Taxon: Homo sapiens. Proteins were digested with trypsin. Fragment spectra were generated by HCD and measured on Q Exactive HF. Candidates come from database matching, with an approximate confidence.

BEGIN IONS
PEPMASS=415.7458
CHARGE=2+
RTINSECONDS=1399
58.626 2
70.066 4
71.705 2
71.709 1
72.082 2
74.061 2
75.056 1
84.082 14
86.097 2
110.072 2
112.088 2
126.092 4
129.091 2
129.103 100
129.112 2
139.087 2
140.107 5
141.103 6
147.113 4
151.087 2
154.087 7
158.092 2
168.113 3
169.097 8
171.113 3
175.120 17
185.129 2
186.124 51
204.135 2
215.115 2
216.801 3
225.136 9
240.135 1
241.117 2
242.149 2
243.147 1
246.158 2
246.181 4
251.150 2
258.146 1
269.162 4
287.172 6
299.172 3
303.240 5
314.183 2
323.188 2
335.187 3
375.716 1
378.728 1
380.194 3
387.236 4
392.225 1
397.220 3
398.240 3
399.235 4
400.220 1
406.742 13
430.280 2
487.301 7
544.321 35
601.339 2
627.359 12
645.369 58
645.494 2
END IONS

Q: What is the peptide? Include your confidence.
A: GKTGGK[+56.0262]AR
ID confidence: 90%

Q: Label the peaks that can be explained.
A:
  645.369 y6
  186.124 b2
  544.321 y5
  175.120 y1
  84.082 imm K-NH3
  406.742 prec-H2O++
  627.359 y6-H2O
  169.097 b2-NH3
  487.301 y4
  287.172 b3
  387.236 y7++
  269.162 b3-H2O
  299.172 GGK[+56.0262] internal
  168.113 b2-H2O
  158.092 y1-NH3
  242.149 GK[+56.0262] internal
  112.088 imm R-NH3
  323.188 y6++
  430.280 y3
  246.158 y2
  74.061 imm T
  314.183 y6-H2O++
  400.220 TGGK[+56.0262] internal